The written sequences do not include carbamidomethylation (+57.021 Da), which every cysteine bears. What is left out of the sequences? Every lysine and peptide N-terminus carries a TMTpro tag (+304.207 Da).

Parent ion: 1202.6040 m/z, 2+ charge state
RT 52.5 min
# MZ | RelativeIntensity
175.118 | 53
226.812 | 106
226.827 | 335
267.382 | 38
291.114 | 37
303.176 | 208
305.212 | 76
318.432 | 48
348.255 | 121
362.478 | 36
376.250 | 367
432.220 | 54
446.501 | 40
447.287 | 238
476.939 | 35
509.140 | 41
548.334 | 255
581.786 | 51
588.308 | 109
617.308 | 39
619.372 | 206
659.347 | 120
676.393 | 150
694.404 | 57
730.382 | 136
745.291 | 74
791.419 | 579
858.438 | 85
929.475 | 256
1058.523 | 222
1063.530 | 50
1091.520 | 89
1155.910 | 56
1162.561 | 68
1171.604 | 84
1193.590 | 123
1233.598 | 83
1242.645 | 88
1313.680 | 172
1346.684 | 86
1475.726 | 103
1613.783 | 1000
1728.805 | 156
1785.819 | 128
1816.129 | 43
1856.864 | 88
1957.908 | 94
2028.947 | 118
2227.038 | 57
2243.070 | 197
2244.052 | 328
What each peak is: y1+ +R = 175.118; y2+ +Q = 303.176; y3+ +E = 432.220; y5+ +GV = 588.308; y6+ +A = 659.347; y7+ +A = 730.382; y8+ +Q = 858.438; y9+ +A = 929.475; y10+ +E = 1058.523; y11+ +I = 1171.604; y12+ +A = 1242.645; y13+ +A = 1313.680; y16+ +GNE = 1613.783; y17+ +N(+0.98) = 1728.805; y18+ +G = 1785.819; y19+ +A = 1856.864; y20+ +T = 1957.908; y21+ +A = 2028.947; b1+ +A = 376.250; b2+ +A = 447.287; b3+ +T = 548.334; b4+ +A = 619.372; b5+ +G = 676.393; b6+ +N(+0.98) = 791.419; b9+ +GNE = 1091.520; b10+ +A = 1162.561; b11+ +A = 1233.598; b12+ +I = 1346.684; b13+ +E = 1475.726; a1+ = 348.255; a9+ = 1063.530; prec-H2O++ = 1193.590; intact tag = 305.212
Best candidate: AATAGN(+0.98)GNEAAIEAQAAGVEQR [99%]
Molecular formula: C92[13C]7H163N29[15N]2O38 | Precursor mass error: -0.7 ppm | Intensity explained: 78% | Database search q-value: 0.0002 | Measured neutral mass: 2403.193 Da | Order not fixed by the main ion series: G7-E9, G18-V19

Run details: Proteins were subjected to digestion with trypsin. Acquired on Orbitrap Fusion Lumos.